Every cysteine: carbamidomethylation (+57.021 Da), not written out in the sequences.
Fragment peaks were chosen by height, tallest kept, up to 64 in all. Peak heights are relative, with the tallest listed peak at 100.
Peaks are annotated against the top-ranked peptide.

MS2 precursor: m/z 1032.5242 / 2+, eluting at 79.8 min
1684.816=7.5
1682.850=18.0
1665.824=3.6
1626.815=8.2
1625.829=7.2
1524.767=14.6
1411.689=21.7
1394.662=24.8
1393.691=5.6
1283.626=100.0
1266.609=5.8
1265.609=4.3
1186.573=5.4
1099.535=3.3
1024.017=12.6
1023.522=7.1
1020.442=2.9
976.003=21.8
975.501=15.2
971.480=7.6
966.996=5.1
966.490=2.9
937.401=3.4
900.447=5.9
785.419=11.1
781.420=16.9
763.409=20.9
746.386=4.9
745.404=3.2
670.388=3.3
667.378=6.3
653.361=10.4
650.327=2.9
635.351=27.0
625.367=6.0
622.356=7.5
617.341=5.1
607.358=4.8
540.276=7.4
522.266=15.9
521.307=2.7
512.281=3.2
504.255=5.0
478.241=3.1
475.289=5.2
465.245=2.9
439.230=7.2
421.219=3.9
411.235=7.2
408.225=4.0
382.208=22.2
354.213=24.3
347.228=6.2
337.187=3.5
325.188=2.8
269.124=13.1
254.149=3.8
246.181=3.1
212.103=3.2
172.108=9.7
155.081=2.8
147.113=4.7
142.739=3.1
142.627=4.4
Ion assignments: [(147.113, "y1"), (246.181, "y2"), (347.228, "y3"), (475.289, "y4"), (622.356, "y5"), (785.419, "y6"), (900.447, "y7"), (971.480, "y8"), (1099.535, "y9"), (1186.573, "y10"), (1283.626, "y11"), (1411.689, "y12"), (1524.767, "y13"), (1625.829, "y14"), (1682.850, "y15"), (975.501, "y18^2"), (212.103, "b3"), (269.124, "b4"), (382.208, "b5"), (439.230, "b6"), (540.276, "b7"), (653.361, "b8"), (781.420, "b9"), (1265.609, "y11-H2O"), (1266.609, "y11-NH3"), (1394.662, "y12-NH3"), (1665.824, "y15-NH3"), (966.490, "y18-H2O^2"), (966.996, "y18-NH3^2"), (421.219, "b6-H2O"), (522.266, "b7-H2O"), (635.351, "b8-H2O"), (763.409, "b9-H2O"), (354.213, "a5"), (411.235, "a6"), (512.281, "a7"), (625.367, "a8"), (1023.522, "parent-H2O^2"), (1024.017, "parent-NH3^2"), (155.081, "internal-GP"), (325.188, "internal-GPGL"), (976.003, "y18^2 13C")]
Call: GGPGLGTIQPSQADYFQTVK
Confidence in the match: very strong, 99%
Theoretical neutral mass: 2063.0324 Da
Intensity explained: 84%
Bond coverage: 18 of 19
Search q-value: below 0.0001

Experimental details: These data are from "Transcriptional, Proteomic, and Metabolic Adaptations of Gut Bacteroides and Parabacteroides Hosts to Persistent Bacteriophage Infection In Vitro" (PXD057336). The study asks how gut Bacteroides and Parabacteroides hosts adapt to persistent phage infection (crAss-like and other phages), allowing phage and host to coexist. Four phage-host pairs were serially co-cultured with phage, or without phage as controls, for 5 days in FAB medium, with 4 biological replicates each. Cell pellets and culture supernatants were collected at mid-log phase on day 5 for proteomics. The digesting enzyme was trypsin. Recorded with HCD fragmentation (instrument: Orbitrap Exploris 480).